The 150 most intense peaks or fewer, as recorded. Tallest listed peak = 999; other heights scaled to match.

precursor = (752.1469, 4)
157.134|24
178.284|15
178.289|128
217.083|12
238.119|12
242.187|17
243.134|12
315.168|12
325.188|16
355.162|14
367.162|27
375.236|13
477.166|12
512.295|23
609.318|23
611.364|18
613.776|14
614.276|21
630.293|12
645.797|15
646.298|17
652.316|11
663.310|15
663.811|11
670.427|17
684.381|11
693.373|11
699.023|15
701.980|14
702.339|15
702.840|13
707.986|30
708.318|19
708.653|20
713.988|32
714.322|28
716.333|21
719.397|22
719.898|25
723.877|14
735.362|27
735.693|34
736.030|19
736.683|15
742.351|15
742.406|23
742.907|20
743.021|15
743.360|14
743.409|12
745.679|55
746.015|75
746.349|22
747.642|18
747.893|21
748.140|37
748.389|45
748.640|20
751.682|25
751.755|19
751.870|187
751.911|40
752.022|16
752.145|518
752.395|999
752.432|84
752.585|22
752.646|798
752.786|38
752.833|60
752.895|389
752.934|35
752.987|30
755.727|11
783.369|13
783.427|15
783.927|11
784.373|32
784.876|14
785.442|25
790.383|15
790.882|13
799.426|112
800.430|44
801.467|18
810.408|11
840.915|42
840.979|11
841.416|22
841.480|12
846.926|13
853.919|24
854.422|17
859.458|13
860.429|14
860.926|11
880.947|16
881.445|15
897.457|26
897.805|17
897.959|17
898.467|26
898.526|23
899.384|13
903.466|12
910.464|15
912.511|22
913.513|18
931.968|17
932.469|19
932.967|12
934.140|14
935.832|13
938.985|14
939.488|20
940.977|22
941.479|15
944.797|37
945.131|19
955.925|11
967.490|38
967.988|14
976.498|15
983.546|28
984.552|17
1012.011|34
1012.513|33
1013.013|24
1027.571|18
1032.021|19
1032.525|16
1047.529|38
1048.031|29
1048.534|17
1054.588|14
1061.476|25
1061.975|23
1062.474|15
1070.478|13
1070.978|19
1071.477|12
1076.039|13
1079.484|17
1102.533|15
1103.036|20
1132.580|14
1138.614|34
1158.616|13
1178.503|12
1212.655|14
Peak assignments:
  375.236 y3 +LSR
  512.295 y4 +H
  611.364 y5 +V
  742.406 y6 +M
  799.426 y7 +G
  912.511 y8 +I
  983.546 y9 +A
  1054.588 y10 +A
  1212.655 y12 +SA
  840.979 y16^2
  859.458 y24^3
  897.805 y25^3 +D
  315.168 b3 +NSL
  613.776 b11^2
  663.310 b12^2 +V
  784.373 b14^2 +LE
  840.915 b15^2 +L
  897.457 b16^2 +L
  940.977 b17^2 +S
  976.498 b18^2 +A
  1012.011 b19^2 +A
  1047.529 b20^2 +A
  1132.580 b22^2 +IG
  931.968 b17-H2O^2
  967.490 b18-H2O^2
  747.642 prec-H2O^4
  747.893 prec-NH3^4
  752.145 prec^4
  663.811 b12^2 iso1
  748.140 prec-NH3^4 iso1
  748.389 prec-NH3^4 iso2
  748.640 prec-NH3^4 iso3
  752.395 prec^4 iso1
  752.646 prec^4 iso2
  752.895 prec^4 iso3
  784.876 b14^2 iso1
  800.430 y7 iso1
  841.416 b15^2 iso1
  841.480 y16^2 iso1
  897.959 b16^2 iso1
  898.467 b16^2 iso2
  913.513 y8 iso1
  932.469 b17-H2O^2 iso1
  932.967 b17-H2O^2 iso2
  941.479 b17^2 iso1
  967.988 b18-H2O^2 iso1
  984.552 y9 iso1
  1012.513 b19^2 iso1
  1013.013 b19^2 iso2
  1048.031 b20^2 iso1
  1048.534 b20^2 iso2
Best candidate: NSLDSVSDRDHVLELLSAAAIGMVHLSR
Reliability: 0.99
Elemental formula: C127H213N39O43S
Mass error: +6.1 ppm
Bond coverage: 16 of 27
Protein: Argininosuccinate lyase (argH, Q8X730)
Protein positions: 224-251
Neutral mass: 3004.558 Da
Residues the ladder does not order: N1-L3, S5-H11, L13-E14, L26-R28

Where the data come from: The analysed material came from Escherichia coli. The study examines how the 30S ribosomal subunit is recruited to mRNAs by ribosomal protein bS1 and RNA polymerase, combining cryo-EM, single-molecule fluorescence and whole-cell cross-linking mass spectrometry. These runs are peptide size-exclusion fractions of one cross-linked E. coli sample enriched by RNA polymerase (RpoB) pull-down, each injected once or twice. Experimental condition: fraction: peptide SEC fraction 6. Proteolysis was carried out with trypsin. These are HCD spectra acquired on Orbitrap Fusion Lumos.